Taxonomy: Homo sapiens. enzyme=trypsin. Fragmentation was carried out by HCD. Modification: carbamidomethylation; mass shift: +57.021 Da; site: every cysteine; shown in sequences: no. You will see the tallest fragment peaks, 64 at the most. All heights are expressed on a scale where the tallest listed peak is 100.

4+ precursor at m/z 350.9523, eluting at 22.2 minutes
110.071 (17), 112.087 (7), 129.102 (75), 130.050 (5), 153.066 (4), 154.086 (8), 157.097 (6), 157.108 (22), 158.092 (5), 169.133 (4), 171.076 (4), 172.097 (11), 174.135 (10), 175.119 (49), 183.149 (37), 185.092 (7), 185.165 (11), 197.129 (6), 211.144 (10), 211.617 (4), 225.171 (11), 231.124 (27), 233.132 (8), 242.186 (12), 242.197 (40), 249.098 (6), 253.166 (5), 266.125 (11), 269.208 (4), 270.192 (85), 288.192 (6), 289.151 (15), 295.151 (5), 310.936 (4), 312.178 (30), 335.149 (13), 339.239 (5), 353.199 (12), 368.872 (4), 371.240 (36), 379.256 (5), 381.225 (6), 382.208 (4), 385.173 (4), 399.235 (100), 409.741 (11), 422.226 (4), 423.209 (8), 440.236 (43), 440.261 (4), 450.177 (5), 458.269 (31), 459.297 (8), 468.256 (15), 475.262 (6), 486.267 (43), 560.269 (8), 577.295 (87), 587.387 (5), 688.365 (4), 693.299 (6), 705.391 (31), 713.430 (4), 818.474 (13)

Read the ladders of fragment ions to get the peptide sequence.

The neutral mass is 1399.780 Da for the 4+ precursor at m/z 350.9523.

y series read C-terminus first; origin at water plus a proton (19.018):
y1 175.119: +156.101 = R
y2 312.178: +137.059 = H
y3 440.236: +128.058 = Q
y4 577.295: +137.059 = H
y5 705.391: +128.096 = K
y6 818.474: +113.083 = L/I
The whole peptide (MH+) lies 582.31 above the last y ion, matching a gap, left open

Series: b; read from: N-terminus; start: a proton (1.007):
b2 270.192: +269.185 = possibly L/I + R
b3 399.235: +129.043 = E
b4 486.267: +87.032 = S

b 486.267 plus y 818.474 differs from the neutral mass plus two protons by 97.05 = P

That gives (269.185 Da)ESPLKHQHR; these steps do not settle the rest. I and L are not distinguished.

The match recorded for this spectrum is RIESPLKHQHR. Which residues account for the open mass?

RI accounts for the 269.185 gap (calc. 269.185).
Its calculated mass is 1399.780 Da, and the precursor gives 1399.780.

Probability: 0.99
Peak annotations: [(110.071, "imm H"), (112.087, "imm R-NH3"), (157.097, "internal SP-CO"), (157.108, "y(1)-H2O"), (158.092, "y(1)-NH3"), (175.119, "y(1)"), (183.149, "internal PL-CO"), (185.092, "internal SP"), (211.144, "internal PL"), (242.186, "internal LK"), (242.197, "a(2)"), (253.166, "b(2)-NH3"), (266.125, "internal HQ"), (270.192, "b(2)"), (289.151, "y(4)²⁺"), (295.151, "y(2)-NH3"), (312.178, "y(2)"), (339.239, "internal PLK"), (353.199, "y(5)²⁺"), (371.240, "a(3)"), (381.225, "b(3)-H2O"), (382.208, "b(3)-NH3"), (399.235, "b(3)"), (409.741, "y(6)²⁺"), (422.226, "y(3)-H2O"), (423.209, "y(3)-NH3"), (440.236, "y(3)"), (458.269, "y(7)²⁺"), (468.256, "b(4)-H2O"), (486.267, "b(4)"), (560.269, "y(4)-NH3"), (577.295, "y(4)"), (688.365, "y(5)-NH3"), (705.391, "y(5)"), (818.474, "y(6)")]